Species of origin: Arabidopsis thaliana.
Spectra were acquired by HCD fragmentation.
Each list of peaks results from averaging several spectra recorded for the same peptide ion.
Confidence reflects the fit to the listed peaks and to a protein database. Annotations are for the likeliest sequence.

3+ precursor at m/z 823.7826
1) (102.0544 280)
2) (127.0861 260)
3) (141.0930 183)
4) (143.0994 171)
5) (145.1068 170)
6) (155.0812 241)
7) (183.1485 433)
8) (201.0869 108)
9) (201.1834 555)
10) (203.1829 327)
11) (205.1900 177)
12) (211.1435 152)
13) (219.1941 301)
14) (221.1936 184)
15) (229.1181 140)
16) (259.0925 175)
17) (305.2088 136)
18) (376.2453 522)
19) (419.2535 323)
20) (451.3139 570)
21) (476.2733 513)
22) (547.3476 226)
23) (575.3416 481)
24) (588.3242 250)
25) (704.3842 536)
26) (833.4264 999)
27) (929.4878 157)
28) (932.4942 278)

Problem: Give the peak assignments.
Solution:
y1 +K[iTRAQ8plex]: 451.3139
y5: 929.4878
b1 +[iTRAQ8plex]-N: 419.2535
b2 +G: 476.2733
b3 +V: 575.3416
b4 +E: 704.3842
b5 +E: 833.4264
b6 +V: 932.4942
a3: 547.3476
int. GP-CO: 127.0861
int. GP: 155.0812
int. PL-CO: 183.1485
int. PL: 211.1435
int. VE: 229.1181
int. EE: 259.0925
E immonium: 102.0544
cleaved tag: 305.2088

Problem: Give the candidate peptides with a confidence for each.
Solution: [iTRAQ8plex]-NGVEEVLDLGPLSDFEK[iTRAQ8plex]
Match confidence: secure

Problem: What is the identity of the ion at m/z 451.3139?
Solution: The signal at m/z 451.3139 is annotated y1: the last residue (K), charge 1+.

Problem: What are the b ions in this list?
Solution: b1, b2, b3, b4, b5 and b6.